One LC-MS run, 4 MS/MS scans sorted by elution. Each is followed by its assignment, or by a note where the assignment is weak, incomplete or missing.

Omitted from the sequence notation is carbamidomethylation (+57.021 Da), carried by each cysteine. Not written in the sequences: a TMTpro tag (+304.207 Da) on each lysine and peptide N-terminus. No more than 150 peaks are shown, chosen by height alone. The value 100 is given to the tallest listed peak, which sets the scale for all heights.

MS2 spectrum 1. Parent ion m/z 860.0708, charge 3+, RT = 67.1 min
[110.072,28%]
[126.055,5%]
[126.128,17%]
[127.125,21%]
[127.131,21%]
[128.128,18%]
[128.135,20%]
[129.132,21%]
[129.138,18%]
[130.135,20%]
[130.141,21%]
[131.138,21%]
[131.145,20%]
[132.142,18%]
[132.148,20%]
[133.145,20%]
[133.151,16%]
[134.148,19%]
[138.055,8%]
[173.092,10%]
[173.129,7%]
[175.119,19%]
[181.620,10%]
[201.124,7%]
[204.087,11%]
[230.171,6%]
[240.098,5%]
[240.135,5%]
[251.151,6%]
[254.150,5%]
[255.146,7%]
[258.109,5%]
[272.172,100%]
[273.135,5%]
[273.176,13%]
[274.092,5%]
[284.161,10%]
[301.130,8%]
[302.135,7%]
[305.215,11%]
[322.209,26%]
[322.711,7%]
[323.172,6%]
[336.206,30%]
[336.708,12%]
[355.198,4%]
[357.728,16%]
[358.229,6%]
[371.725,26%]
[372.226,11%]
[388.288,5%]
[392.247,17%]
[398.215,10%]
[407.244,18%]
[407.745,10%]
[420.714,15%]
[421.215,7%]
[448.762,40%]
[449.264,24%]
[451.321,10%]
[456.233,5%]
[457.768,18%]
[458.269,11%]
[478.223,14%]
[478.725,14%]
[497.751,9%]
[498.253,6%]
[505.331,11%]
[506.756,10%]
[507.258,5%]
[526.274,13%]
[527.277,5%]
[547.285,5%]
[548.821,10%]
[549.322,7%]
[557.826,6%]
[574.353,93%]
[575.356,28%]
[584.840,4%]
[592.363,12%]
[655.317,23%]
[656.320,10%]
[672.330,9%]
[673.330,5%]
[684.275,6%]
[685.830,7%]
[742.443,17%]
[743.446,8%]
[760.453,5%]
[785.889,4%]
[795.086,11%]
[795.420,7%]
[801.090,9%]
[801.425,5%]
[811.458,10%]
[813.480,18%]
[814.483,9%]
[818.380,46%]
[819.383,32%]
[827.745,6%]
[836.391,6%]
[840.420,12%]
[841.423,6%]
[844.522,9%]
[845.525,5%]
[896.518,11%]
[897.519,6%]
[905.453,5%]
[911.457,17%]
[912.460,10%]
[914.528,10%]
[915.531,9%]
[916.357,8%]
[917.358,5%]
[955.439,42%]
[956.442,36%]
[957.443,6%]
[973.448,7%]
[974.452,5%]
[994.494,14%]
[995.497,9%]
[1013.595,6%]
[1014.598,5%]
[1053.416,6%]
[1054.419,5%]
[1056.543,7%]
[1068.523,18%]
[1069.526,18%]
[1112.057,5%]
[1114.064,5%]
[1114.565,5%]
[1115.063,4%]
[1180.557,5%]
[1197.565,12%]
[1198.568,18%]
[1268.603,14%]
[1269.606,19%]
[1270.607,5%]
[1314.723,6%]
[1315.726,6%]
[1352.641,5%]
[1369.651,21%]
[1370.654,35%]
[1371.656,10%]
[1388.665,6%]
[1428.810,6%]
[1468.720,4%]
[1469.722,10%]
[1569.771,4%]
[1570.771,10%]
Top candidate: SLS(ph)PAATVTAELHYEQGS(ph)PR [99%]
Marked peaks:
175.119	y1
272.172	y2
916.357	y7
1053.416	y8
392.247	b1
505.331	b2
672.330	b3
840.420	b5
911.457	b6
255.146	y2-NH3
398.215	y4-H3PO4
526.274	y5-H3PO4
655.317	y6-H3PO4
818.380	y7-H3PO4
955.439	y8-H3PO4
478.223	y8-H3PO4²⁺
1068.523	y9-H3PO4
1197.565	y10-H3PO4
1268.603	y11-H3PO4
1369.651	y12-H3PO4
1468.720	y13-H3PO4
1569.771	y14-H3PO4
574.353	b3-H3PO4
742.443	b5-H3PO4
813.480	b6-H3PO4
914.528	b7-H3PO4
994.494	b7-H2O
1013.595	b8-H3PO4
1314.723	b11-H3PO4
173.092	internal AT
173.129	internal TV-CO
201.124	internal TV
240.098	internal EQ-H2O
240.135	internal PAA
251.151	internal LH
258.109	internal EQ
273.135	internal HY-CO
301.130	internal HY
302.135	internal TAE
110.072	immonium H
305.215	intact tag
126.128	tag reporter
127.125	tag reporter
127.131	tag reporter
128.128	tag reporter
128.135	tag reporter
129.132	tag reporter
129.138	tag reporter
130.135	tag reporter
130.141	tag reporter
131.138	tag reporter
131.145	tag reporter
132.142	tag reporter
132.148	tag reporter
133.145	tag reporter
133.151	tag reporter
134.148	tag reporter
273.176	y2+i
478.725	y8-H3PO4²⁺+i
527.277	y5-H3PO4+i
575.356	b3-H3PO4+i
656.320	y6-H3PO4+i
673.330	b3+i
743.446	b5-H3PO4+i
814.483	b6-H3PO4+i
819.383	y7-H3PO4+i
841.423	b5+i
912.460	b6+i
915.531	b7-H3PO4+i
917.358	y7+i
956.442	y8-H3PO4+i
957.443	y8-H3PO4+2i
995.497	b7-H2O+i
1014.598	b8-H3PO4+i
1054.419	y8+i
1069.526	y9-H3PO4+i
1269.606	y11-H3PO4+i
1270.607	y11-H3PO4+2i
1315.726	b11-H3PO4+i
1370.654	y12-H3PO4+i
1371.656	y12-H3PO4+2i

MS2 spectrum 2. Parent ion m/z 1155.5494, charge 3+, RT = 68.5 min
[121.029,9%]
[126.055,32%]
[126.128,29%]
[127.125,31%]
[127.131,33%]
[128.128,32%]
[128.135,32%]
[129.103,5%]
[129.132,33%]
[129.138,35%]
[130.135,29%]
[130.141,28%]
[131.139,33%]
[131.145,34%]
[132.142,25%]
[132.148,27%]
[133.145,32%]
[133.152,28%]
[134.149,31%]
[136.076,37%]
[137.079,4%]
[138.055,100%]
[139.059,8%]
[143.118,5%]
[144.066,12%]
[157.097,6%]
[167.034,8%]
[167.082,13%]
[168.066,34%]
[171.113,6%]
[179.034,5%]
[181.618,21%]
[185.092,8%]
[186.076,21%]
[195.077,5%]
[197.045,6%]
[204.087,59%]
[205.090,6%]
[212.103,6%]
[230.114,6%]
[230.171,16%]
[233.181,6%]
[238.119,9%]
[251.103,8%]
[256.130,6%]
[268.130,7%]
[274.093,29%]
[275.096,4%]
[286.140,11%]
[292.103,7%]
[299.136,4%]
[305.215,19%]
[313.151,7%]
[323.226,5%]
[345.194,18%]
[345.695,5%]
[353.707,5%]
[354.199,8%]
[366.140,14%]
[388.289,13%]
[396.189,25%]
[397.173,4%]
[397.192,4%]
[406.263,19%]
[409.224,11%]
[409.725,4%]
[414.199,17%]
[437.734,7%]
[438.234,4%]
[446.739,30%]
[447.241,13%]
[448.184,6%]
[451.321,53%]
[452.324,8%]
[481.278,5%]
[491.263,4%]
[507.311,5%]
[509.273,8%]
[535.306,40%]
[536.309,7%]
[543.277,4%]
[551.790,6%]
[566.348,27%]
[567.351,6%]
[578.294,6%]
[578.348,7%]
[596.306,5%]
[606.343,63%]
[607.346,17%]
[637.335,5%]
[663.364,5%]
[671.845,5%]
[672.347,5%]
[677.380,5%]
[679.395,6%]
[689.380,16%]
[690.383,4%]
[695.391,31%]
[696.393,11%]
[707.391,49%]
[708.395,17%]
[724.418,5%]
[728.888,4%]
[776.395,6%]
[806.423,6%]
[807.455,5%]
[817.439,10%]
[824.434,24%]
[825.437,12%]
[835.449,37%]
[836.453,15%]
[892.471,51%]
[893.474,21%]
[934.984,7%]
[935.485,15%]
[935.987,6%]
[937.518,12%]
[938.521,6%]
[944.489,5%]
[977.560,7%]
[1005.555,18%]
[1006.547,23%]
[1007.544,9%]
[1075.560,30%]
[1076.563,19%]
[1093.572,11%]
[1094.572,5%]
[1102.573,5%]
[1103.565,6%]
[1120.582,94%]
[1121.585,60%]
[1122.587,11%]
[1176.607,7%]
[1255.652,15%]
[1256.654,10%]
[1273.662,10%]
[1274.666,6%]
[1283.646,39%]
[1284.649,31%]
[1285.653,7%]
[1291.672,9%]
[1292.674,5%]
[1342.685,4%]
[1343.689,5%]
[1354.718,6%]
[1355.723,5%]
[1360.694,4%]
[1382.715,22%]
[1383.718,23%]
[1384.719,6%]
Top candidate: TEATQGLDYVPSAGTIS(ph)PTSS(ph)LEEDK [70%] or TEATQGLDYVPSAGTIS(ph)PTS(ph)SLEEDK [10%] or TEATQGLDYVPS(ph)AGTISPTSS(ph)LEEDK [10%] or TEATQGLDYVPSAGT(ph)ISPTSS(ph)LEEDK [5%]
Localization is not certain.
Marked peaks (top candidate):
451.321	y1
566.348	y2
695.391	y3
824.434	y4
937.518	y5
406.263	b1
535.306	b2
606.343	b3
707.391	b4
835.449	b5
892.471	b6
1005.555	b7
1120.582	b8
1283.646	b9
1382.715	b10
677.380	y3-H2O
806.423	y4-H2O
1006.547	y6-H3PO4
1093.572	y7-H3PO4
1291.672	y9-H3PO4
689.380	b4-H2O
817.439	b5-H2O
1102.573	b8-H2O
1103.565	b8-NH3
507.311	a2
578.348	a3
679.395	a4
807.455	a5
977.560	a7
1255.652	a9
1354.718	a10
143.118	internal GL-CO
157.097	internal PS-CO
167.082	internal PS-H2O
171.113	internal GL
185.092	internal PS
212.103	internal TQ-H2O
230.114	internal TQ
238.119	internal PSA-H2O
256.130	internal PSA
286.140	internal GLD
313.151	internal PSAG
414.199	internal QGLD
136.076	immonium Y
305.215	intact tag
126.128	tag reporter
127.125	tag reporter
127.131	tag reporter
128.128	tag reporter
128.135	tag reporter
129.132	tag reporter
129.138	tag reporter
130.135	tag reporter
130.141	tag reporter
131.139	tag reporter
131.145	tag reporter
132.142	tag reporter
132.148	tag reporter
133.145	tag reporter
133.152	tag reporter
134.149	tag reporter
137.079	immonium Y+i
452.324	y1+i
536.309	b2+i
567.351	y2+i
607.346	b3+i
690.383	b4-H2O+i
696.393	y3+i
708.395	b4+i
825.437	y4+i
836.453	b5+i
893.474	b6+i
938.521	y5+i
1007.544	y6-H3PO4+i
1094.572	y7-H3PO4+i
1121.585	b8+i
1122.587	b8+2i
1256.654	a9+i
1284.649	b9+i
1285.653	b9+2i
1292.674	y9-H3PO4+i
1355.723	a10+i
1383.718	b10+i
1384.719	b10+2i

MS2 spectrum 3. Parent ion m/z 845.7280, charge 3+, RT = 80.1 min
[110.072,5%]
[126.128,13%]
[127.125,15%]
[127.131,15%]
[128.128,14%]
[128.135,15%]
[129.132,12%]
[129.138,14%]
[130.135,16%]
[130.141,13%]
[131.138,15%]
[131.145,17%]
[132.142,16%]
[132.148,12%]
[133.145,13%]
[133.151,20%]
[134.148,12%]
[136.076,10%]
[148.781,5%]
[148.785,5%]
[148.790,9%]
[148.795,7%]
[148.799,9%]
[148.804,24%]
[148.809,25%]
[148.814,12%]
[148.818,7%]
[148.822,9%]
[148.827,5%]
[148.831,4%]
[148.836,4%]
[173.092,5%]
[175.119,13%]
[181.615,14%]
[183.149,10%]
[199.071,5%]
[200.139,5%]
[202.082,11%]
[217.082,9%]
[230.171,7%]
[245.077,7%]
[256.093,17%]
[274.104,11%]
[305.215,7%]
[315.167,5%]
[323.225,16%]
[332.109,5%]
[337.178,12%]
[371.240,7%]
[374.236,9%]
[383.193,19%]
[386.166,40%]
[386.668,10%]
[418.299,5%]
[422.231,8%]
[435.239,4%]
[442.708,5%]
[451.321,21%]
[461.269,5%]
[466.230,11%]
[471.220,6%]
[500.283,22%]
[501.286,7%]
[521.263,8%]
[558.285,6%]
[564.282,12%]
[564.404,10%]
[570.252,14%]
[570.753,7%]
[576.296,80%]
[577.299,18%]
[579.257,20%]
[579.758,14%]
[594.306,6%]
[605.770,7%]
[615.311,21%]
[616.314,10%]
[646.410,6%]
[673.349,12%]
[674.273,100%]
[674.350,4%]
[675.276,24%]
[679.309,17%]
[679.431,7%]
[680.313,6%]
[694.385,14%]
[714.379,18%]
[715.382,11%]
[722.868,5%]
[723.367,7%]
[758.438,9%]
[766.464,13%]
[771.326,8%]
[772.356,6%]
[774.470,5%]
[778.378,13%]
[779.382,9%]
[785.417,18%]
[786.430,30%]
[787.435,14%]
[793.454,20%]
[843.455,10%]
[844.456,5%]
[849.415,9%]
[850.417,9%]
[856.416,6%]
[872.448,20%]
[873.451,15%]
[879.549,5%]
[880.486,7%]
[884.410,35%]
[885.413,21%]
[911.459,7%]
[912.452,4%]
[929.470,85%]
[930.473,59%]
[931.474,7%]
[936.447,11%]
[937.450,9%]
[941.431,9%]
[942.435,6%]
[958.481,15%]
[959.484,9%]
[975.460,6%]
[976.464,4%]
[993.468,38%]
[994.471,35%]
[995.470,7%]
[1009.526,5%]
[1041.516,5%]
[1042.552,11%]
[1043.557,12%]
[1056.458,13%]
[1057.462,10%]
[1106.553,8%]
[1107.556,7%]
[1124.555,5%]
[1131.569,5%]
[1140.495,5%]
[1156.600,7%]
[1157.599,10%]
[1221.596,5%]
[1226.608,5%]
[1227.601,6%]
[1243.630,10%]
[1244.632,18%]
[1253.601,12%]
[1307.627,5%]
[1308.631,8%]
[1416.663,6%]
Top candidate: SS(ph)DPLGDTASNLGSAVDELM(ox)R [60%] or S(ph)SDPLGDTASNLGSAVDELM(ox)R [35%]
Localization is not certain.
Marked peaks (top candidate):
175.119	y1
435.239	y3
564.282	y4
679.309	y5
778.378	y6
849.415	y7
936.447	y8
993.468	y9
1106.553	y10
1307.627	y12
674.273	b3
771.326	b4
884.410	b5
941.431	b6
1056.458	b7
371.240	y3-CH4SO
500.283	y4-CH4SO
615.311	y5-CH4SO
714.379	y6-CH4SO
785.417	y7-CH4SO
872.448	y8-CH4SO
929.470	y9-CH4SO
975.460	y9-H2O
1042.552	y10-CH4SO
1156.600	y11-CH4SO
1243.630	y12-CH4SO
461.269	b2-H3PO4
576.296	b3-H3PO4
673.349	b4-H3PO4
786.430	b5-H3PO4
843.455	b6-H3PO4
958.481	b7-H3PO4
856.416	a5
256.093	internal GDT-H2O
274.104	internal GDT
315.167	internal SNL
383.193	internal DPLG
305.215	intact tag
126.128	tag reporter
127.125	tag reporter
127.131	tag reporter
128.128	tag reporter
128.135	tag reporter
129.132	tag reporter
129.138	tag reporter
130.135	tag reporter
130.141	tag reporter
131.138	tag reporter
131.145	tag reporter
132.142	tag reporter
132.148	tag reporter
133.145	tag reporter
133.151	tag reporter
134.148	tag reporter
501.286	y4-CH4SO+i
577.299	b3-H3PO4+i
616.314	y5-CH4SO+i
674.350	b4-H3PO4+i
675.276	b3+i
680.313	y5+i
715.382	y6-CH4SO+i
779.382	y6+i
787.435	b5-H3PO4+i
844.456	b6-H3PO4+i
850.417	y7+i
873.451	y8-CH4SO+i
885.413	b5+i
930.473	y9-CH4SO+i
931.474	y9-CH4SO+2i
937.450	y8+i
942.435	b6+i
959.484	b7-H3PO4+i
976.464	y9-H2O+i
994.471	y9+i
995.470	y9+2i
1043.557	y10-CH4SO+i
1057.462	b7+i
1107.556	y10+i
1157.599	y11-CH4SO+i
1308.631	y12+i
Probably mixed in: GQGFVSEDEYLEISDIK [z=3] - y1 451.321, y2 564.404, y3 679.431, b4 694.385, y4 766.464, b5 793.454, y5 879.549, b6 880.486, b7 1009.526, b8 1124.555, b9 1253.601, b10 1416.663

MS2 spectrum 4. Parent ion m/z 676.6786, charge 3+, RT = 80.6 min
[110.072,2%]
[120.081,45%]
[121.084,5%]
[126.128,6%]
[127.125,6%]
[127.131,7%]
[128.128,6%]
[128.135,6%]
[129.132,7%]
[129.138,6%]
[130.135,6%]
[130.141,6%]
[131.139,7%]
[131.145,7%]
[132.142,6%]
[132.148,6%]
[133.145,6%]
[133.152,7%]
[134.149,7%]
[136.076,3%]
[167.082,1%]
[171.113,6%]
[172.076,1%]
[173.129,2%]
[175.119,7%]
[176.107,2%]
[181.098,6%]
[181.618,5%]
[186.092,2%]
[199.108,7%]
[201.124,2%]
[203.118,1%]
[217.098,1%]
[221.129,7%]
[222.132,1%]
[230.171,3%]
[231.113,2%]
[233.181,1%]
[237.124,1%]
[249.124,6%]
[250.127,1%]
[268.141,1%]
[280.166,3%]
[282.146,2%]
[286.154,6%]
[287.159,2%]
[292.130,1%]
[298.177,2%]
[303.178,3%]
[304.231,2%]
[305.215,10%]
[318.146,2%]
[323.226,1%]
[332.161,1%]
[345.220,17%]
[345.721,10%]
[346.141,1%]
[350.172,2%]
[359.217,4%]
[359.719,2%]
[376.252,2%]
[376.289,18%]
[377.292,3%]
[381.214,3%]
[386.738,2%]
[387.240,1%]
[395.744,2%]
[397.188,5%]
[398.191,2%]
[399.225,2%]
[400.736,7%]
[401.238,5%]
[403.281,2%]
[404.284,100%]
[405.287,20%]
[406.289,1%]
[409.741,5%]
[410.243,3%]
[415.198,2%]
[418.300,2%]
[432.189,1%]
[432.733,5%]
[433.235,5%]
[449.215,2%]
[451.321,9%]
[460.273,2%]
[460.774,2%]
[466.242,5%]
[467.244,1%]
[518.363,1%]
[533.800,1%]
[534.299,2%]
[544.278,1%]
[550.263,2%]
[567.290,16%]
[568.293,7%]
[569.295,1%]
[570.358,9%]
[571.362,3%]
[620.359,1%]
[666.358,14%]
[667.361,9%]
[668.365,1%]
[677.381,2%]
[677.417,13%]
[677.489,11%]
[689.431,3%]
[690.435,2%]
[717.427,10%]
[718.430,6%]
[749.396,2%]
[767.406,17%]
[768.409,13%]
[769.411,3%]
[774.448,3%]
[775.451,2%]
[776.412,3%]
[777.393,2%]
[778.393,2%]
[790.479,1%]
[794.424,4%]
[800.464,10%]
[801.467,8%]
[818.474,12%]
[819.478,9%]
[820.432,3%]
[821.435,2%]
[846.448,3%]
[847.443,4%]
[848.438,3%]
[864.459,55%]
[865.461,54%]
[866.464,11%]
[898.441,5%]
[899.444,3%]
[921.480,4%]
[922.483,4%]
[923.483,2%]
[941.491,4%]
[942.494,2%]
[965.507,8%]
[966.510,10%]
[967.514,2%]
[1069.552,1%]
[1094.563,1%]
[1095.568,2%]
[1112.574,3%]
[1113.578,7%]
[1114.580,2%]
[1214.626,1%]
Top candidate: VPS(ph)FTFTPTVTYQR [99%]
Marked peaks:
175.119	y1
303.178	y2
466.242	y3
567.290	y4
666.358	y5
767.406	y6
864.459	y7
432.733	y7²⁺
965.507	y8
1112.574	y9
404.284	b1
286.154	y2-NH3
449.215	y3-NH3
550.263	y4-NH3
749.396	y6-H2O
846.448	y7-H2O
1094.563	y9-H2O
570.358	b3-H3PO4
717.427	b4-H3PO4
818.474	b5-H3PO4
898.441	b5-H2O
376.289	a1
171.113	internal TP-CO
173.129	internal TV-CO
181.098	internal TP-H2O
199.108	internal TP
201.124	internal TV
221.129	internal FT-CO
231.113	internal FT-H2O
249.124	internal FT
280.166	internal PTV-H2O
292.130	internal YQ
298.177	internal PTV
332.161	internal TFT-H2O
350.172	internal TFT
399.225	internal TPTV
120.081	immonium F
136.076	immonium Y
305.215	intact tag
126.128	tag reporter
127.125	tag reporter
127.131	tag reporter
128.128	tag reporter
128.135	tag reporter
129.132	tag reporter
129.138	tag reporter
130.135	tag reporter
130.141	tag reporter
131.139	tag reporter
131.145	tag reporter
132.142	tag reporter
132.148	tag reporter
133.145	tag reporter
133.152	tag reporter
134.149	tag reporter
121.084	immonium F+i
222.132	internal FT-CO+i
250.127	internal FT+i
287.159	y2-NH3+i
377.292	a1+i
405.287	b1+i
406.289	b1+2i
433.235	y7²⁺+i
467.244	y3+i
568.293	y4+i
569.295	y4+2i
571.362	b3-H3PO4+i
667.361	y5+i
668.365	y5+2i
718.430	b4-H3PO4+i
768.409	y6+i
769.411	y6+2i
819.478	b5-H3PO4+i
865.461	y7+i
866.464	y7+2i
899.444	b5-H2O+i

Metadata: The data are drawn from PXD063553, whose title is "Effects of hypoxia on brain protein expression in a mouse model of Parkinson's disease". organism=Mus musculus. Sample conditions: strain: C57BL/6J; material: substantia nigra; extract: phosphopeptide enrichment (Fe-NTA); method: TMTpro multiplex, Orbitrap LC-MS/MS; mixed conditions: alpha-synuclein monomer or preformed fibril injection, normoxia (21% oxygen) or hypoxia (11% oxygen). Digestion: trypsin. How were the ions fragmented? By HCD.